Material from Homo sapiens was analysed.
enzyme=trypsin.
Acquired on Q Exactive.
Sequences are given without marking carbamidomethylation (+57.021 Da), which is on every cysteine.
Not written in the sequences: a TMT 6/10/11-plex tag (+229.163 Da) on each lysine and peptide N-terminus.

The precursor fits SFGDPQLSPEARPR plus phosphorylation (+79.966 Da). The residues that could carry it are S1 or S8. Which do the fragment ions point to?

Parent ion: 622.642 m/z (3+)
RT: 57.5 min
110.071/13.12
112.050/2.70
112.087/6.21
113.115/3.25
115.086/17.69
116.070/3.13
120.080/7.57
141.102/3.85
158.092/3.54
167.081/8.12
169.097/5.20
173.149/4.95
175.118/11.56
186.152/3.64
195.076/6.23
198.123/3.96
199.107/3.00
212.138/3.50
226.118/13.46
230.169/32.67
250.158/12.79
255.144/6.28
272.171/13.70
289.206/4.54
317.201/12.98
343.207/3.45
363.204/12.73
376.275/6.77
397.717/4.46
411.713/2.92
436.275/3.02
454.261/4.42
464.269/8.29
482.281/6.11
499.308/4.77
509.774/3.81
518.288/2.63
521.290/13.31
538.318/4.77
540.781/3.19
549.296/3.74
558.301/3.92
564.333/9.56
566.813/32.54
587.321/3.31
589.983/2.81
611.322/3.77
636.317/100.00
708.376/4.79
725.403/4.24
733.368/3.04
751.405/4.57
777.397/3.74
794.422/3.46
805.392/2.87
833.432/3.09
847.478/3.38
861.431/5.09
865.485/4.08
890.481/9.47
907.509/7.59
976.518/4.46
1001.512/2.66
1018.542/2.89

b1 at 317.201, b3 at 521.290 and b4 at 636.317: consistent with S8, not with S1. S8 carries the modification: SFGDPQLS(+79.97)PEARPR.

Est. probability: 99%
Interpreted peaks:
m/z 112.09: Imm-R-NH3
m/z 120.08: Imm-F
m/z 158.09: y1-NH3
m/z 175.12: y1
m/z 198.12: internal-PQ-CO
m/z 226.12: internal-PQ
m/z 230.17: whole tag
m/z 250.16: y4 2+
m/z 255.14: y2-NH3
m/z 272.17: y2
m/z 289.21: a1
m/z 317.20: b1
m/z 363.20: y6 2+
m/z 397.72: y7-H3PO4 2+
m/z 436.28: a2
m/z 454.26: y8-H3PO4 2+
m/z 464.27: b2
m/z 482.28: y4-NH3
m/z 499.31: y4
m/z 518.29: y9-H3PO4 2+
m/z 521.29: b3
m/z 566.81: y10-H3PO4 2+
m/z 589.98: parent-H3PO4 3+
m/z 611.32: y5-NH3
m/z 636.32: b4
m/z 708.38: y6-NH3
m/z 725.40: y6
m/z 733.37: b5
m/z 794.42: y7-H3PO4
m/z 833.43: a6
m/z 861.43: b6
m/z 907.51: y8-H3PO4